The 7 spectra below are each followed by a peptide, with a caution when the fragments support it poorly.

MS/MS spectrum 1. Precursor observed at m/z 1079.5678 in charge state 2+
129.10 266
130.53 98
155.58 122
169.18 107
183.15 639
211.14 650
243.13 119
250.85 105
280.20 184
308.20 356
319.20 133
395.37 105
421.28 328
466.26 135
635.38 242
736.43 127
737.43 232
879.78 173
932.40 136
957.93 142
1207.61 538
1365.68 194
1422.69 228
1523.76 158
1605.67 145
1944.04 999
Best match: VDPPILTGSAPEGTTE(+14.02)LFATK 0.20; alternatively VDPPILTGSAPE(+14.02)GTTELFATK 0.20; alternatively another sequence or form 0.60
Identified fragments for the first candidate: 319.20 [y3 +ATK], 466.26 [y4 +F], 1207.61 [y11], 1365.68 [y13 +SA], 1422.69 [y14 +G], 1523.76 [y15 +T], 1944.04 [y19], 635.38 [b6], 736.43 [b7 +T], 129.10 [y1-H2O], 183.15 [internal-PI-CO], 211.14 [internal-PI], 308.20 [internal-PPI], 421.28 [internal-PPIL]

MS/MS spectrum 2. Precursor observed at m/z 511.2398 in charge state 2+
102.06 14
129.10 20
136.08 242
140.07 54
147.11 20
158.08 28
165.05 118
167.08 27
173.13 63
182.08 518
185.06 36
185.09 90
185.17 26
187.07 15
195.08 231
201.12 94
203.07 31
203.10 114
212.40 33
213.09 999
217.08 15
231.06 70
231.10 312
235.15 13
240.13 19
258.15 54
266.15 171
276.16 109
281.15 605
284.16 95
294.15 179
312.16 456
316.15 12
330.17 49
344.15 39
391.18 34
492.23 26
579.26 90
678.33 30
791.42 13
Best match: DDLVSTN(+0.98)EK 0.90
Identified fragments: 147.11 [y1 +K], 276.16 [y2 +E], 391.18 [y3 +N(+0.98)], 492.23 [y4 +T], 579.26 [y5 +S], 678.33 [y6 +V], 791.42 [y7 +L], 231.06 [b2 +DD], 344.15 [b3 +L], 129.10 [y1-H2O], 258.15 [y2-H2O], 203.07 [a2], 316.15 [a3], 102.06 [imm. E]

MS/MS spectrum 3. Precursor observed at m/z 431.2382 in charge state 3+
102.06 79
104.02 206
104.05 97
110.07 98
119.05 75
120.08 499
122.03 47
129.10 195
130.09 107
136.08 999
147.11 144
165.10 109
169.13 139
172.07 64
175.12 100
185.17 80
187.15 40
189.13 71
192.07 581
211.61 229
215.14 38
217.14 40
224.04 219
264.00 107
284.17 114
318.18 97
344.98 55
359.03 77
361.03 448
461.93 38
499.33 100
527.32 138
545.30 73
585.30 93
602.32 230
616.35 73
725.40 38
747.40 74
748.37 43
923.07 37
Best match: KVEGIYGNIE(+14.02)R 0.85; alternatively KVEGIYGNIER(+14.02) 0.05
Identified fragments for the first candidate: 175.12 [y1 +R], 318.18 [y2 +E(+14.02)], 545.30 [y4 +NI], 602.32 [y5 +G], 527.32 [b5], 747.40 [b7 +YG], 585.30 [y5-NH3], 748.37 [y6-NH3], 499.33 [a5], 102.06 [imm. E], 136.08 [imm. Y]

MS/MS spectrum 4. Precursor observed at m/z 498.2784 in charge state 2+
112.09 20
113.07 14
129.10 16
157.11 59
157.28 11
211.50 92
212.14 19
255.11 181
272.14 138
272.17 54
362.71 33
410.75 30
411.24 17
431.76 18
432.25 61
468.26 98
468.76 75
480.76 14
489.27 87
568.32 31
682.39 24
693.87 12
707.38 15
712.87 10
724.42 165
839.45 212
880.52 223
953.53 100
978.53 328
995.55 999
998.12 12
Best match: DRPQARPR 0.55; alternatively another sequence or form 0.45
Identified fragments: 272.17 [y2 +PR], 724.42 [y6], 362.71 [y6^2], 880.52 [y7 +R], 272.14 [b2 +DR], 157.11 [y1-H2O], 411.24 [y3-NH3], 432.25 [y7-NH3^2], 255.11 [b2-NH3], 489.27 [prec-H2O^2], 995.55 [prec], 112.09 [imm. R-NH3]

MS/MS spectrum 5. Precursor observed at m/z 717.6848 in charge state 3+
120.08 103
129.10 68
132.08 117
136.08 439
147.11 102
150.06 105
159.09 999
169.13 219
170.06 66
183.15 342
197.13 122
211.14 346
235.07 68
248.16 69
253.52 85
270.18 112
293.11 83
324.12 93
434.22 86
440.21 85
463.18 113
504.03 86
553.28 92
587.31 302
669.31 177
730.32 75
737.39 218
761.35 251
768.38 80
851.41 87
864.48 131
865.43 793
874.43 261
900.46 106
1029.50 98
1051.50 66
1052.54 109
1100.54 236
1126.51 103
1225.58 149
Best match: unassigned

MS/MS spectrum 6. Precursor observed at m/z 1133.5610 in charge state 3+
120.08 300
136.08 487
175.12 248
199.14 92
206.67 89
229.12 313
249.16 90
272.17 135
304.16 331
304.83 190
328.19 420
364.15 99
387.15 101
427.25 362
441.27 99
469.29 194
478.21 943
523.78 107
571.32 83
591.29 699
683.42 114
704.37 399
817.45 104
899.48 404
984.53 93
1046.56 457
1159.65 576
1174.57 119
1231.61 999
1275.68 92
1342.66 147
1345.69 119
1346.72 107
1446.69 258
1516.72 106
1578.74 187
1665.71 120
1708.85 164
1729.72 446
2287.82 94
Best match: RGLAATISEFIN[+0.9840]AAEYIMSQGNDQIILC[+71.0371]ER 0.40; alternatively another sequence or form 0.60
Identified fragments: 175.12 [y1 +R], 304.16 [y2 +E], 478.21 [y3 +C[+71.0371]], 591.29 [y4 +L], 704.37 [y5 +I], 817.45 [y6 +I], 1174.57 [y9 +NDQ], 1231.61 [y10 +G], 1446.69 [y12 +SQ], 469.29 [b5], 683.42 [b7 +TI], 899.48 [b9 +SE], 1046.56 [b10 +F], 523.78 [b10^2], 1159.65 [b11 +I], 1345.69 [b13 +N[+0.9840]A], 1708.85 [b16 +AEY], 1342.66 [y11-NH3], 571.32 [b11-H2O^2], 229.12 [internal-IN[+0.9840]], 364.15 [internal-SEF], 387.15 [internal-N[+0.9840]AAE], 120.08 [imm. F], 136.08 [imm. Y]

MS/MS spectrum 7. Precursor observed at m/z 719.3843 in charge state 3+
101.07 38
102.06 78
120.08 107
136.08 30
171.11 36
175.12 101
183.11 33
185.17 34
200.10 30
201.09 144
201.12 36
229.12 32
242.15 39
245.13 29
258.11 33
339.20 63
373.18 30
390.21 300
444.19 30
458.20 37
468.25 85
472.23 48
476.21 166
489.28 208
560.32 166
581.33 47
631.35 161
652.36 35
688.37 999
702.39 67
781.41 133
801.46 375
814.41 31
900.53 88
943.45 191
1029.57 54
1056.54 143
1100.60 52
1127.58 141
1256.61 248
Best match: E(+14.02)GFQPLQELAEVLGAAVGASR 0.85; alternatively another sequence or form 0.15
Identified fragments: 175.12 [y1 +R], 390.21 [y4 +GAS], 489.28 [y5 +V], 560.32 [y6 +A], 631.35 [y7 +A], 688.37 [y8 +G], 801.46 [y9 +L], 900.53 [y10 +V], 1029.57 [y11 +E], 1100.60 [y12 +A], 201.09 [b2 +E(+14.02)G], 476.21 [b4 +FQ], 814.41 [b7 +PLQ], 943.45 [b8 +E], 1056.54 [b9 +L], 1127.58 [b10 +A], 1256.61 [b11 +E], 245.13 [y2-NH3], 373.18 [y4-NH3], 458.20 [b4-H2O], 171.11 [internal-LG], 200.10 [internal-GAA], 201.12 [internal-EV-CO], 229.12 [internal-EV], 242.15 [internal-LQ], 258.11 [internal-QE], 339.20 [internal-QPL], 468.25 [internal-PLQE], 581.33 [internal-PLQEL], 652.36 [internal-PLQELA], 101.07 [imm. Q], 102.06 [imm. E], 120.08 [imm. F]

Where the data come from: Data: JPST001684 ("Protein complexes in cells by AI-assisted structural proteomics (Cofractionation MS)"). Material from Bacillus subtilis subsp. subtilis str. 168 was analysed. Cleaved with trypsin. Note that the instrument was Q Exactive.